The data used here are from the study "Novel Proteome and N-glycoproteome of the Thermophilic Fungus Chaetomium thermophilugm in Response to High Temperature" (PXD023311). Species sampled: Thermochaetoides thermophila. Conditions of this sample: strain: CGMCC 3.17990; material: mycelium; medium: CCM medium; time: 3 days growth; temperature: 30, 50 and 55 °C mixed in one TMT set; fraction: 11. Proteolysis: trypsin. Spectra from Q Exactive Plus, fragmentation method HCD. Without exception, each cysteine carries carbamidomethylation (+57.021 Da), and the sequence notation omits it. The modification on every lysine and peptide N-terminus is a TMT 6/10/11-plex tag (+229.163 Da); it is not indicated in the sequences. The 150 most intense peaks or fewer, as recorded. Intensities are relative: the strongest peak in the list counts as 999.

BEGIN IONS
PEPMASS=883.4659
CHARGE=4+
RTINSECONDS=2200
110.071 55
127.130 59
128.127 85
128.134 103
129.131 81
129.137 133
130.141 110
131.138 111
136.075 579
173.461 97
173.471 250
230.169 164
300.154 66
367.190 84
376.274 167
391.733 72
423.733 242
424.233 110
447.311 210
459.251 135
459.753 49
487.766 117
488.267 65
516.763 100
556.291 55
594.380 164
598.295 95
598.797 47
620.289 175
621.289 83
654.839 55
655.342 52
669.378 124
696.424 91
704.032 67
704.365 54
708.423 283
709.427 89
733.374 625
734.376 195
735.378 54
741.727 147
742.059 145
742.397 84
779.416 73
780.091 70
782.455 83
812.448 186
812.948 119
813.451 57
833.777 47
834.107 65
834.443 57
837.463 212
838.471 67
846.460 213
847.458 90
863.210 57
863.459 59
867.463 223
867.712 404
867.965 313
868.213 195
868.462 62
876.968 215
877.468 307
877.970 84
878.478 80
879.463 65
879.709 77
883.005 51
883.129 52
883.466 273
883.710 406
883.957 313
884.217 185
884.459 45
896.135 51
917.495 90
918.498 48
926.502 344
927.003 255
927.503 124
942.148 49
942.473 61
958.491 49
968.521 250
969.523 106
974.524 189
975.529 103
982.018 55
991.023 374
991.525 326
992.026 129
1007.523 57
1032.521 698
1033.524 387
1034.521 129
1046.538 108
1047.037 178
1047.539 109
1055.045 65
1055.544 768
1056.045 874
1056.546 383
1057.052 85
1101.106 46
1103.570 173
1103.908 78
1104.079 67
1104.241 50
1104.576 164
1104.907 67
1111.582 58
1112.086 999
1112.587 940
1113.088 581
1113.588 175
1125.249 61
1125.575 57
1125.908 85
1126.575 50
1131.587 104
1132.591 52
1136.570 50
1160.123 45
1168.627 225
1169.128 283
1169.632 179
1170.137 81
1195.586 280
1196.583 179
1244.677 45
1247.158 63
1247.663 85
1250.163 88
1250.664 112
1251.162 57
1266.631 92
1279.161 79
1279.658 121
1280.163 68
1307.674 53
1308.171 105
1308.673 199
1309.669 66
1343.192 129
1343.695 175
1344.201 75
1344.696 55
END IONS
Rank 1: M[Oxidation]GADLIADYIIEEVEKYEHENFAK
Posterior probability: 99%
Precursor mass error: +2.4 ppm
Matched intensity: 85%
Bond coverage: 20 of 23
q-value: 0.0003
Protein: Trehalose synthase-like protein (CTHT_0019540, G0S338)
Position in protein: 398-421
Taxon: Chaetomium thermophilum
Labelled peaks: 110.071 immonium H, 127.130 reporter, 128.127 reporter, 128.134 reporter, 129.131 reporter, 129.137 reporter, 130.141 reporter, 131.138 reporter, 136.075 immonium Y, 230.169 cleaved tag, 300.154 int ADL, 376.274 y1+, 447.311 y2+, 487.766 y6++, 488.267 y6++ isotope, 556.291 b4-CH4SO+, 594.380 y3+, 620.289 b4+, 621.289 b4+ isotope, 669.378 b5-CH4SO+, 704.032 y13+++, 704.365 y13+++ isotope, 708.423 y4+, 709.427 y4+ isotope, 733.374 b5+, 734.376 b5+ isotope, 735.378 b5+ 2nd isotope, 741.727 y14+++, 742.059 y14+++ isotope, 742.397 y14+++ 2nd isotope, 779.416 y15+++, 782.455 b6-CH4SO+, 812.448 y9++, 812.948 y9++ isotope, 813.451 y9++ 2nd isotope, 833.777 y16+++, 834.107 y16+++ isotope, 834.443 y16+++ 2nd isotope, 837.463 y5+, 838.471 y5+ isotope, 846.460 b6+, 847.458 b6+ isotope, 867.463 precursor-CH4SO++++, 867.712 precursor-CH4SO++++ isotope, 867.965 y10-H2O++, 868.462 y10-H2O++ isotope, 876.968 y10++, 877.468 y10++ isotope, 877.970 y10++ 2nd isotope, 878.478 y10++ 3rd isotope, 883.466 precursor++++, 883.710 precursor++++ isotope, 883.957 precursor++++ 2nd isotope, 917.495 b7+, 918.498 b7+ isotope, 926.502 y11++, 927.003 y11++ isotope, 927.503 y11++ 2nd isotope, 968.521 b8-CH4SO+, 969.523 b8-CH4SO+ isotope, 974.524 y6+, 975.529 y6+ isotope, 982.018 y12-H2O++, 991.023 y12++, 991.525 y12++ isotope, 992.026 y12++ 2nd isotope, 1032.521 b8+, 1033.524 b8+ isotope, 1034.521 b8+ 2nd isotope, 1046.538 y13-H2O++, 1047.037 y13-NH3++, 1047.539 y13-NH3++ isotope, 1055.544 y13++, 1056.045 y13++ isotope, 1056.546 y13++ 2nd isotope, 1057.052 y13++ 3rd isotope, 1103.570 y7+, 1112.086 y14++, 1112.587 y14++ isotope, 1113.088 y14++ 2nd isotope, 1113.588 y14++ 3rd isotope, 1131.587 b9-CH4SO+, 1132.591 b9-CH4SO+ isotope, 1160.123 y15-NH3++, 1168.627 y15++, 1169.128 y15++ isotope, 1169.632 y15++ 2nd isotope, 1170.137 y15++ 3rd isotope, 1195.586 b9+, 1196.583 b9+ isotope, 1244.677 b10-CH4SO+, 1250.163 y16++, 1250.664 y16++ isotope, 1251.162 y16++ 2nd isotope, 1266.631 y8+, 1279.161 b18++, 1279.658 b18++ isotope, 1280.163 b18++ 2nd isotope, 1307.674 y17++, 1308.171 y17++ isotope, 1308.673 b10+, 1309.669 b10+ isotope, 1343.192 y18++, 1343.695 y18++ isotope, 1344.201 y18++ 2nd isotope, 1344.696 y18++ 3rd isotope